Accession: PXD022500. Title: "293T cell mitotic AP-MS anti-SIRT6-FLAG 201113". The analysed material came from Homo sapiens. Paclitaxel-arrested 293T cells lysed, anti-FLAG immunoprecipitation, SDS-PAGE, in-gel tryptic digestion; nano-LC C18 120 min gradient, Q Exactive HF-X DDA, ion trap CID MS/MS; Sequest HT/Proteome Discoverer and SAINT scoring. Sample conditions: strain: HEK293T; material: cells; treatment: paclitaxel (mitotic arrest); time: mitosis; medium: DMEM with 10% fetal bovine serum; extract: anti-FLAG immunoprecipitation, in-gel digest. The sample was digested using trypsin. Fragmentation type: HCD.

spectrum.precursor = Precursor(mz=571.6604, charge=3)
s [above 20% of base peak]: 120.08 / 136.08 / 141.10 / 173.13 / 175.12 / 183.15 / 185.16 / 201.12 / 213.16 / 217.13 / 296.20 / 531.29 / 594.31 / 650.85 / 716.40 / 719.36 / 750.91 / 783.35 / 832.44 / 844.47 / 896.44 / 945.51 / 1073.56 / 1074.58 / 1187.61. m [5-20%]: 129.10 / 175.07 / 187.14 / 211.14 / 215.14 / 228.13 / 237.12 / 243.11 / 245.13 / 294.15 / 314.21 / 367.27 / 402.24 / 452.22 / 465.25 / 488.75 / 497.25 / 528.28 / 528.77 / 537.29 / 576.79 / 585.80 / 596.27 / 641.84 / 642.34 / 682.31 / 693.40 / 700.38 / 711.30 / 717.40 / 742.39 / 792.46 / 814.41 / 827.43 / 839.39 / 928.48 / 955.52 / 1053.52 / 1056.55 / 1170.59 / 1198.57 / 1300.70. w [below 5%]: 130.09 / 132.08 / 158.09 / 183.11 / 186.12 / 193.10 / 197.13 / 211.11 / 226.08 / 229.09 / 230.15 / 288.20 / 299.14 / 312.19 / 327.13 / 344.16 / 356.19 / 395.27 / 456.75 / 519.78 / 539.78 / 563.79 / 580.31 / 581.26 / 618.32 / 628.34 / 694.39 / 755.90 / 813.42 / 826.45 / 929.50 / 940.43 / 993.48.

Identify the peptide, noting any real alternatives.
1. VLTVINQTQK(cam)ENLR [probable]

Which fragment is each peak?
158.09: y1-NH3
173.13: int(TV-CO)
175.12: y1
183.11: int(TV-H2O)
185.16: a2
187.14: int(LT-CO)
197.13: int(LT-H2O)
201.12: int(TV)
213.16: b2
215.14: int(LT)
228.13: int(IN)
243.11: int(NQ)
288.20: y2
296.20: b3-H2O
314.21: b3
344.16: int(NQT)
356.19: int(INQ)
395.27: b4-H2O
402.24: y3
528.28: y8-H2O(2+)
528.77: y8-NH3(2+)
531.29: y4
537.29: y8(2+)
585.80: y9-NH3(2+)
594.31: y9(2+)
641.84: y10-H2O(2+)
642.34: y10-NH3(2+)
650.85: y10(2+)
700.38: y11(2+)
716.40: y5
742.39: y12-NH3(2+)
750.91: y12(2+)
826.45: y6-H2O
827.43: y6-NH3
844.47: y6
928.48: y7-NH3
945.51: y7
1056.55: y8-NH3
1073.56: y8
1170.59: y9-NH3
1187.61: y9
1300.70: y10

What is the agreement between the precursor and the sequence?
Error in ppm: +0.8 (calculated m/z 571.6600).

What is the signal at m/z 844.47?
Ion y6 is the peak at m/z 844.47: the last 6 residues (QKENLR), charge 1+.

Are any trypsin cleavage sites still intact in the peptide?
None were missed.

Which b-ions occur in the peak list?
b2 and b3.